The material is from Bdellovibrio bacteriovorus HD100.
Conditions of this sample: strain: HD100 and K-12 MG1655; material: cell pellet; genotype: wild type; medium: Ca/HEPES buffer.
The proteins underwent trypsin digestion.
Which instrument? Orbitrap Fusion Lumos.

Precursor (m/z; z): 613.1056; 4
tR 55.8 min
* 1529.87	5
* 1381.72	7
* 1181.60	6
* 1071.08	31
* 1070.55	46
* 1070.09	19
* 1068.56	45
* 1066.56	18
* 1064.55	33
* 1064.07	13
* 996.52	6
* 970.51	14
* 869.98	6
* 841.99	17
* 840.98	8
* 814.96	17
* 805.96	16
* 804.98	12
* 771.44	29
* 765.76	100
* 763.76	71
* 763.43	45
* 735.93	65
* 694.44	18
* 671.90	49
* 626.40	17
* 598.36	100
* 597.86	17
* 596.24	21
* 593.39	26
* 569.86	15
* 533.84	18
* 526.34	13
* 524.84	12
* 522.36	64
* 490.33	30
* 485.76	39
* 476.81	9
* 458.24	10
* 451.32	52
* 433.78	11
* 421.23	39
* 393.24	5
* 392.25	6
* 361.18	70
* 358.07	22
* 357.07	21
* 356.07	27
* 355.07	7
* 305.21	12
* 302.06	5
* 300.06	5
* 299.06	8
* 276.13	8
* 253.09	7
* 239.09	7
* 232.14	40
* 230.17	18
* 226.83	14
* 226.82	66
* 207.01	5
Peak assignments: 232.14: y2; 361.18: y3; 458.24: y4; 421.23: y7²⁺; 970.51: y8; 485.76: y8²⁺; 392.25: b1; 476.81: b3²⁺; 526.34: b4²⁺; 569.86: b5²⁺; 626.40: b6²⁺; 804.98: b9²⁺; 1181.60: y10-NH3; 305.21: cleaved tag
Peptide call: (+304.21)-SK(+304.21)QVSIIDEVRQPEGR
Confidence: 0.99
PTMs: a TMTpro tag on the N-terminus and a TMTpro tag on K2
Theoretical neutral mass: 2448.3946 Da
Mass error: -0.5 ppm
Explained intensity: 20%
Protein: Uncharacterized protein (Bd3119, Q6MIN4)
Taxon: Bdellovibrio bacteriovorus
Neutral mass: 2448.393 Da
Order not fixed by the main ion series: K2-Q3, I7-D8, V10-Q12, G15-R16